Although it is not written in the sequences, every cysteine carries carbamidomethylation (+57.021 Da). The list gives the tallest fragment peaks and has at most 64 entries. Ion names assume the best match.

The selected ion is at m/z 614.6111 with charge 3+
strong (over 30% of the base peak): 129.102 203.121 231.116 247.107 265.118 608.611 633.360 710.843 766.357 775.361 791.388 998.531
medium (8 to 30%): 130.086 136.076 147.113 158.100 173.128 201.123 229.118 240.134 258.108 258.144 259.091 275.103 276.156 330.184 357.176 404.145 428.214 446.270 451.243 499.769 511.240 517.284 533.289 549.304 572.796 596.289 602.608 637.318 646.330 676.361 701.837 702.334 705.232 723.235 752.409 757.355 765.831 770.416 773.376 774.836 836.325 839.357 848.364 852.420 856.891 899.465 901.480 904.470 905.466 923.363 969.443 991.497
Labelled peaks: 147.113 (y1 +K), 276.156 (y2 +E), 533.289 (y4 +KE), 905.466 (y7 +KED), 517.284 (y8^2 +K), 646.330 (y10^2 +EE), 710.843 (y11^2 +E), 775.361 (y12^2 +E), 856.891 (y13^2 +Y), 848.364 (b13^2), 129.102 (y1-H2O), 130.086 (y1-NH3), 258.144 (y2-H2O), 572.796 (y9-H2O^2), 637.318 (y10-H2O^2), 701.837 (y11-H2O^2), 702.334 (y11-NH3^2), 766.357 (y12-H2O^2), 275.103 (b2-H2O), 404.145 (b3-H2O), 774.836 (b12-H2O^2), 839.357 (b13-H2O^2), 265.118 (a2), 608.611 (p-H2O^3), 259.091 (internal EE), 136.076 (immonium Y)
Interpretation: EYEEEEKKEDKEEK (prob. 99%)
PTMs: none; Monoisotopic mass: 1840.8214 Da; Error: -5.4 ppm; Cleavages seen: 9 of 13; From protein: Protein flightless-1 homolog (FLII, Q13045); Protein's organism: Homo sapiens

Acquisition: The sample derives from Homo sapiens. Fragmentation method: HCD.